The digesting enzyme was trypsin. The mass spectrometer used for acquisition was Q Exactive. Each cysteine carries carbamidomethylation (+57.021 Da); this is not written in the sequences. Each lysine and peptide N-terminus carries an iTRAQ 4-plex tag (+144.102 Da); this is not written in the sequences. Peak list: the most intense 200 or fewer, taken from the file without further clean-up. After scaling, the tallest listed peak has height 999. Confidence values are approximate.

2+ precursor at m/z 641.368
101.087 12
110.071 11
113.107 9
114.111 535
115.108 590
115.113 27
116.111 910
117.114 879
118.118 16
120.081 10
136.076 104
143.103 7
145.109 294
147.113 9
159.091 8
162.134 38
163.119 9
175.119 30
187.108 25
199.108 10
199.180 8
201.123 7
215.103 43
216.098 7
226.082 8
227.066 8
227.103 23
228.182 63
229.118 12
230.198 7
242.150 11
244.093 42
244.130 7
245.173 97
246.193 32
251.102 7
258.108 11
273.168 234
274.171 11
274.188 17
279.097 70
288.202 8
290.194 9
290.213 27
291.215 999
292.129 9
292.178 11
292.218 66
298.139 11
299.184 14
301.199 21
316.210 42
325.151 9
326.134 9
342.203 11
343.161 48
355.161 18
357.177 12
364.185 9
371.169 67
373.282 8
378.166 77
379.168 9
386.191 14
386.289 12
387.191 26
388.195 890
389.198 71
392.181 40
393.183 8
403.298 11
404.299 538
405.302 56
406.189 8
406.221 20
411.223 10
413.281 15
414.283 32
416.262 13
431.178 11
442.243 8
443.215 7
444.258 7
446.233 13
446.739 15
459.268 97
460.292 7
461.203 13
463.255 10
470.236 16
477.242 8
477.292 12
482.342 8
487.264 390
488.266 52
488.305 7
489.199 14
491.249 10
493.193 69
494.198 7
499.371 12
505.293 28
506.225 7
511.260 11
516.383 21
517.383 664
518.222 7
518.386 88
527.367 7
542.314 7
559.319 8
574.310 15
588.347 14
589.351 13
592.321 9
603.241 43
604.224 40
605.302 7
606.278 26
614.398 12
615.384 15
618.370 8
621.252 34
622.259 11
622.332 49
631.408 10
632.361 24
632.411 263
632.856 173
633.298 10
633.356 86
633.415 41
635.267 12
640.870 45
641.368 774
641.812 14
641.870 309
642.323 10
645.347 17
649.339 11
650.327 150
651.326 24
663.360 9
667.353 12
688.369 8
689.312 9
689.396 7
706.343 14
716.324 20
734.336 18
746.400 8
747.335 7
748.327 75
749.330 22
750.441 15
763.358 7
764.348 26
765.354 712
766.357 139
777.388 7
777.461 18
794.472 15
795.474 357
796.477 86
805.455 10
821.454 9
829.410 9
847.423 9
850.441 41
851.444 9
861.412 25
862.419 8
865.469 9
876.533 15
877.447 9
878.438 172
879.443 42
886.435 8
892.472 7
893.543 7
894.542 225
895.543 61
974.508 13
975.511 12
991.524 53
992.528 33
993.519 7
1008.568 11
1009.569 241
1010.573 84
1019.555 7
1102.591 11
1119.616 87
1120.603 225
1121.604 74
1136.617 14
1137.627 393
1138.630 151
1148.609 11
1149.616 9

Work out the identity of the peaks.
y1 +K	291.22
y2 +L	404.30
y3 +L	517.38
y4 +D	632.41
y5 +Y	795.47
y6 +V	894.54
y7 +D	1009.57
y7^2+	505.29
b1 +Q	273.17
b2 +D	388.20
b3 +V	487.26
b4 +Y	650.33
b5 +D	765.35
b6 +L	878.44
b7 +L	991.52
y1-17	274.19
y2-18	386.29
y3-18	499.37
y4-18	614.40
y4-17	615.38
y5-18	777.46
y6-18	876.53
b2-17	371.17
b3-17	470.24
b4-17	633.30
b5-17	748.33
b6-17	861.41
a1	245.17
a3	459.27
a4	622.33
a6	850.44
p-18^2+	632.36
p-17^2+	632.86
p^2+	641.37
internal-DV-28	187.11
internal-DL-28	201.12
internal-DV	215.10
internal-DL	229.12
internal-YD-28	251.10
internal-YD	279.10
internal-DLL	342.20
internal-DVY	378.17
internal-YDL	392.18
internal-VYDL	491.25
internal-DVYD	493.19
immonium Y	136.08
tag ion	145.11
reporter	114.11
reporter	115.11
reporter	115.11
reporter	116.11
reporter	117.11
reporter iso1	118.12
b1 iso1	274.17
y1 iso1	292.22
internal-DVY iso1	379.17
b2 iso1	389.20
internal-YDL iso1	393.18
y2 iso1	405.30
b3 iso1	488.27
internal-DVYD iso1	494.20
y3 iso1	518.39
p-17^2+ iso1	633.36
p^2+ iso1	641.87
b4 iso1	651.33
b5-17 iso1	749.33
b5 iso1	766.36
y5 iso1	796.48
a6 iso1	851.44
b6-17 iso1	862.42
b6 iso1	879.44
y6 iso1	895.54
b7 iso1	992.53
y7 iso1	1010.57

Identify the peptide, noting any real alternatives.
QDVYDLLK (very high)

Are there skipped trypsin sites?
No site was missed.

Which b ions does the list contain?
b1, b2, b3, b4, b5, b6 and b7.